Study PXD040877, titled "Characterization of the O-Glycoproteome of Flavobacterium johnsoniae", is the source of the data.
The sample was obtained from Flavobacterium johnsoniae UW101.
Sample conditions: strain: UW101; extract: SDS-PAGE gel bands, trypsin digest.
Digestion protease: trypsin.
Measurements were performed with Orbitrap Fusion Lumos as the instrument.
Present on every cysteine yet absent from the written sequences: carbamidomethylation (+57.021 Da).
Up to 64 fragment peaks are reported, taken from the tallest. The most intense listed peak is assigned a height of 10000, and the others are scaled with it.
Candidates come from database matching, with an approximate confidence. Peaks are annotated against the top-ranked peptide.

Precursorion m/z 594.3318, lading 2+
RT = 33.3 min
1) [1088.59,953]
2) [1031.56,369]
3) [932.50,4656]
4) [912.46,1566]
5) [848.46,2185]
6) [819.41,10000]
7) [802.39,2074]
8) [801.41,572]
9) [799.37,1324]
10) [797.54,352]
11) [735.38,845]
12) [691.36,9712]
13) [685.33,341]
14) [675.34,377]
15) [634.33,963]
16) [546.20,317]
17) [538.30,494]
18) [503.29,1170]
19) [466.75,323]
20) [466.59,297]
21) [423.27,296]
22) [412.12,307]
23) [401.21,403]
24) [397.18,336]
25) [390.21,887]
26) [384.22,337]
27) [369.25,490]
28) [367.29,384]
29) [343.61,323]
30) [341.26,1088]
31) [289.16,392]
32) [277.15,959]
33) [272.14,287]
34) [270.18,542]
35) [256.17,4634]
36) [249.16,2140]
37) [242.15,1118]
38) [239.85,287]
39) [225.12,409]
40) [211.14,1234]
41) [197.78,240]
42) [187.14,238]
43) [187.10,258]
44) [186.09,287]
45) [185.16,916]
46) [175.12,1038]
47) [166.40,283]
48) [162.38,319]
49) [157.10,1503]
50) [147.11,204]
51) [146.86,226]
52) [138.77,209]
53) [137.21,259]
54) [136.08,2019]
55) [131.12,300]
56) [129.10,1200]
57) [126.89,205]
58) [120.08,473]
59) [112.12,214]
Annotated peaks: 819.41 = y7, 691.36 = y6, 932.50 = y8, 256.17 = b3, 802.39 = y7-NH3, 157.10 = b2, 129.10 = a2, 503.29 = y4, 242.15 = internal-IQ, 341.26 = a4, 175.12 = y1, 634.33 = y5, 1088.59 = y10, 390.21 = y3, 801.41 = y7-H2O, 270.18 = internal-GVI, 369.25 = b4, 401.21 = y7-H2O++, 289.16 = y2, 1031.56 = y9, 466.75 = y8++, 186.09 = internal-QG, 272.14 = y2-NH3
Ranked matches:
1. VGVIQGMLTNR (99%)
Modified residues: none; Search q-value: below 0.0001; Species: Flavobacterium johnsoniae; Measured neutral mass: 1186.649 Da
Probably co-isolated: YLLNM[Oxidation]SYLR, charge 2, m/z 594.81; its peaks: 277.15 = b2, 538.30 = y4, 685.33 = y5, 799.37 = y6, 912.46 = y7